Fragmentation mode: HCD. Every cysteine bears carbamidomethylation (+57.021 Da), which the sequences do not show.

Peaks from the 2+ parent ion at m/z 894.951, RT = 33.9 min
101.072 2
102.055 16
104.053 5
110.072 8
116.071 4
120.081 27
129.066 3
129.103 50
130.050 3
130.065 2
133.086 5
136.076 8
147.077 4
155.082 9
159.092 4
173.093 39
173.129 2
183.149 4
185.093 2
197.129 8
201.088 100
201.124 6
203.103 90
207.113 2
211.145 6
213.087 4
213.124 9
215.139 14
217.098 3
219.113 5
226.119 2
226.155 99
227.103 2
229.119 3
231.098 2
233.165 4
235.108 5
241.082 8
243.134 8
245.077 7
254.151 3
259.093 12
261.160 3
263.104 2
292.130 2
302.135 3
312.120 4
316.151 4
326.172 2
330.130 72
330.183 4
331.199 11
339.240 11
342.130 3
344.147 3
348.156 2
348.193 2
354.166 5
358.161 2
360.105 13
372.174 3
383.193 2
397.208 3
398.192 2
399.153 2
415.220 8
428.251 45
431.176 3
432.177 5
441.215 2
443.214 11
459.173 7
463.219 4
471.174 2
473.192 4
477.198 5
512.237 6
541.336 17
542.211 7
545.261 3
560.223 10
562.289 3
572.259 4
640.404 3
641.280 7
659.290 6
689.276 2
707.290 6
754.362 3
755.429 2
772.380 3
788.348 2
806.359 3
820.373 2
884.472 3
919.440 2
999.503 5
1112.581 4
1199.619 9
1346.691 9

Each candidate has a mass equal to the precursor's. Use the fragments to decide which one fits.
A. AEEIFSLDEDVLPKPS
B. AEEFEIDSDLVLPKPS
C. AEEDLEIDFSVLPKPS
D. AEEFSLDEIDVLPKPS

The answer is AEEIFSLDEDVLPKPS, option A.

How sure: 99%
Peak identities: 102.06: E immonium, 120.08: F immonium, 173.09: a_2, 173.13: internal-SL-28, 183.15: internal-LP-28, 185.09: y_2-18, 201.09: b_2, 201.12: internal-SL, 203.10: y_2, 207.11: internal-FS-28, 211.15: internal-LP, 215.14: internal-EI-28, 217.10: internal-FS-18, 226.16: internal-PK, 229.12: internal-LD, 231.10: internal-EE-28, 233.17: internal-IF-28, 235.11: internal-FS, 241.08: internal-EE-18, 243.13: internal-EI, 245.08: internal-DE, 259.09: internal-EE, 261.16: internal-IF, 302.14: a_3, 312.12: b_3-18, 316.15: internal-SLD, 330.13: b_3, 330.18: internal-IFS-18, 331.20: y_3, 339.24: internal-LPK, 344.15: internal-EDV, 348.19: internal-IFS, 358.16: internal-LDE, 360.11: internal-DED, 415.22: a_4, 428.25: y_4, 443.21: b_4, 459.17: internal-DEDV, 463.22: internal-FSLD, 473.19: internal-LDED, 541.34: y_5, 640.40: y_6, 755.43: y_7, 884.47: y_8, 999.50: y_9, 1112.58: y_10, 1199.62: y_11, 1346.69: y_12